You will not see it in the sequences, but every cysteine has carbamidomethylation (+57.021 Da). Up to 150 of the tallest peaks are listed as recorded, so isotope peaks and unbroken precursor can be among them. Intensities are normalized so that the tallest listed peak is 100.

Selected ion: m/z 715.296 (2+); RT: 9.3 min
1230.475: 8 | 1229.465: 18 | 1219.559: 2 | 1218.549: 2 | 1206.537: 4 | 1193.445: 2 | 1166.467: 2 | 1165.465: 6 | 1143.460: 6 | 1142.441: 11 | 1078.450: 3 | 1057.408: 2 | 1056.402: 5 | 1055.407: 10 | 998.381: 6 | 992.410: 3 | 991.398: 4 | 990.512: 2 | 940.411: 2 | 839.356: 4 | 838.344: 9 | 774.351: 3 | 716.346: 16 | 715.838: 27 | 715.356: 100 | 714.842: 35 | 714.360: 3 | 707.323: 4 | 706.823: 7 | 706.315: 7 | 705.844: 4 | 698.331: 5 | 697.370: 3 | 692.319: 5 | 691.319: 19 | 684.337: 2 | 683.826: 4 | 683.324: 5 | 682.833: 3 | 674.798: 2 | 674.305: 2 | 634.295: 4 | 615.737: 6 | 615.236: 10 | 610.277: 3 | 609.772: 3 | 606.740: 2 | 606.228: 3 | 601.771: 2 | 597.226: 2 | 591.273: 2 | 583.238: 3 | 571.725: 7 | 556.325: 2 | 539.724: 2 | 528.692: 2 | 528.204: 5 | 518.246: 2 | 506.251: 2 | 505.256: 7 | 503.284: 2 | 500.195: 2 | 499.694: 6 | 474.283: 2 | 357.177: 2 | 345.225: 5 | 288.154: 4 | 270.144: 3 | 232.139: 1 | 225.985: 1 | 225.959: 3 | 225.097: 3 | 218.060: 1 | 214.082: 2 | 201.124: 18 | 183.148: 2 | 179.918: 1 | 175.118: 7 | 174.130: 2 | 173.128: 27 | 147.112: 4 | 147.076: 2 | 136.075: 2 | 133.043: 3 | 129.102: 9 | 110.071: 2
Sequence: SLSSGCM(ox)GECGLR
ID confidence: confident
Modified residues: oxidation on M7
Molecular formula: C53H92N18O22S3
Calculated monoisotopic mass: 1428.5796 Da
Backbone bonds with an ion: 10 of 12
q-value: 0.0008
Measured neutral mass: 1428.577 Da
Order taken from the database: S1-L2, G11-L12
Assigned peaks: [(175.118, "y1 +R"), (345.225, "y3 +GL"), (505.256, "y4 +C"), (634.295, "y5 +E"), (691.319, "y6 +G"), (838.344, "y7 +M(ox)"), (998.381, "y8 +C"), (499.694, "y8 2+"), (1055.407, "y9 +G"), (528.204, "y9 2+"), (1142.441, "y10 +S"), (571.725, "y10 2+"), (1229.465, "y11 +S"), (615.236, "y11 2+"), (201.124, "b2 +SL"), (288.154, "b3 +S"), (774.351, "y7-CH4SO"), (539.724, "y10-CH4SO 2+"), (1165.465, "y11-CH4SO"), (583.238, "y11-CH4SO 2+"), (606.228, "y11-H2O 2+"), (270.144, "b3-H2O"), (357.177, "b4-H2O"), (173.128, "a2"), (218.060, "GC internal"), (133.043, "immonium C(cam)"), (174.130, "a2 isotope"), (500.195, "y8 2+ isotope"), (615.737, "y11 2+ isotope"), (692.319, "y6 isotope"), (1056.402, "y9 isotope"), (1057.408, "y9 2nd isotope"), (1166.467, "y11-CH4SO isotope"), (1230.475, "y11 isotope")]

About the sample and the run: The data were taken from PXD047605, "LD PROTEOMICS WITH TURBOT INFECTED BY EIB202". Source organism: Scophthalmus maximus. Enzyme: trypsin. Tandem mass spectra were obtained on Q Exactive HF by means of HCD fragmentation.